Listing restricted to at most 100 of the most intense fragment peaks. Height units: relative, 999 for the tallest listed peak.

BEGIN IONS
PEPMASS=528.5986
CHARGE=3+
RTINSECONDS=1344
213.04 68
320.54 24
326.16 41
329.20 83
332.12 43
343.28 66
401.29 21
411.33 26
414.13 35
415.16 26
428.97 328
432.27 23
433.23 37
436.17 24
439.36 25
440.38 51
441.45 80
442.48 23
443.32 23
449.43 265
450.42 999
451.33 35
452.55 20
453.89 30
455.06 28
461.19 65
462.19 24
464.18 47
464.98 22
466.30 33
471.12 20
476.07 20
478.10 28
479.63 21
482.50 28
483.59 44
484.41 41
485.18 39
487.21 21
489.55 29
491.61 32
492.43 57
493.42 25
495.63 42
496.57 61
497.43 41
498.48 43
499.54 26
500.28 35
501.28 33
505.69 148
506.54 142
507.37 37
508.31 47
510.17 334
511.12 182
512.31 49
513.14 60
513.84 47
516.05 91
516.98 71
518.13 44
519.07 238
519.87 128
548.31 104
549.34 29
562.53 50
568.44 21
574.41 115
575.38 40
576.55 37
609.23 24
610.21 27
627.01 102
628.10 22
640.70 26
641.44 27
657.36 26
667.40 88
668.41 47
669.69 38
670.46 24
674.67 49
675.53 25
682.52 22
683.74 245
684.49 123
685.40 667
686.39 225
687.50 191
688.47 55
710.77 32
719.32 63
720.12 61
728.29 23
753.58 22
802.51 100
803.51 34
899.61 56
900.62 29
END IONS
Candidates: {"FREDHPDLIQ(deam)NAK": "95%"}
Mods: deamidation on Q10
Chemical formula: C69H106N20O23
Calculated mass: 1582.7740 Da
Precursor error: +0.0 ppm
Explained intensity: 45%
Backbone bonds with an ion: 8 of 12
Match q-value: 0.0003
From protein: Nucleolar transcription factor 1 (UBTF, P17480)
Organism: Homo sapiens
Observed mass: 1582.774 Da
Order not fixed by the main ion series: F1-E3, I9-Q10, A12-K13
Identified fragments: b3+ 433.23, b7++ 449.43, y8++ 450.42, b8++ 505.69, y9++ 519.07, b4+ 548.31, b4+ M+1 549.34, y5+ 574.41, y5+ M+1 575.38, b10++ 627.01, b5-H2O+ 667.40, b11++ 683.74, b5+ 685.40, b5+ M+1 686.39, y7+ 802.51, y7+ M+1 803.51, y8+ 899.61, y8+ M+1 900.62

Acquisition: Organism of origin: Homo sapiens. Recorded for this sample: strain: HEK293T; material: cells; treatment: bait: MALAT1-targeting guide RNA; method: CARPID proximity labelling, LC-MS/MS. The proteins underwent trypsin digestion. Low-resolution MS/MS; allow 0.5 m/z on fragment masses.